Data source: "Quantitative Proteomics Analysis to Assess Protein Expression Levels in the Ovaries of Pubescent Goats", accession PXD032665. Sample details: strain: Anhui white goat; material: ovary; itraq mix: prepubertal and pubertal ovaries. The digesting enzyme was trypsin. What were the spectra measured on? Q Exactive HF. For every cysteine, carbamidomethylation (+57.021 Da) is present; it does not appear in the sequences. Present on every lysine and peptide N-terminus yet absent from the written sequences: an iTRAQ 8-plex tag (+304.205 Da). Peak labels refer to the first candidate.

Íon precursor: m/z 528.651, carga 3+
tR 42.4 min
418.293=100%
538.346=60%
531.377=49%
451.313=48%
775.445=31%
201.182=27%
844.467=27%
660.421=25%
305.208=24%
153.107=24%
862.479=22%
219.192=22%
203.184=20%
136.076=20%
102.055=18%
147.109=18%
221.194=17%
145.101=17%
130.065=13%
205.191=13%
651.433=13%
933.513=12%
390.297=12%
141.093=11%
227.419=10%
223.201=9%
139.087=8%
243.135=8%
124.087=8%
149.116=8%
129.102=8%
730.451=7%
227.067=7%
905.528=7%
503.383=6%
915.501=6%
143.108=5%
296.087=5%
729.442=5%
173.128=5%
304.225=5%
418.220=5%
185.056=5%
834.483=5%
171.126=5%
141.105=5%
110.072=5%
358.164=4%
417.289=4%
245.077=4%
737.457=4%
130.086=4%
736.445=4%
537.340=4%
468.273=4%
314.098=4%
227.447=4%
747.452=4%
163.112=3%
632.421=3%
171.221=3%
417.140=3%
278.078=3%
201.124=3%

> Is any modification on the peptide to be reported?
The answer is no.

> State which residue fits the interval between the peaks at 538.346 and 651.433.
The residue matching the gap of 113.087 is leucine or isoleucine (L/I), residue mass 113.084.

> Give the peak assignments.
imm E	102.055
int. LS-CO	173.128
int. LS	201.124
int. ED-H2O	227.067
int. LE	243.135
int. ED	245.077
intact tag	305.208
a1	390.297
b1	418.293
y1	451.313
a2	503.383
b2	531.377
y2	538.346
a3	632.421
y3	651.433
b3	660.421
a4	747.452
b4	775.445
a5	834.483
b5-H2O	844.467
b5	862.479
b6-H2O	915.501
b6	933.513

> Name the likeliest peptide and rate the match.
{"LLEDSALSK": "99%"}

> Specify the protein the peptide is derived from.
SWI/SNF related BAF chromatin remodeling complex subunit D1 (SMARCD1, A0A452EUX3), residues 215 to 223.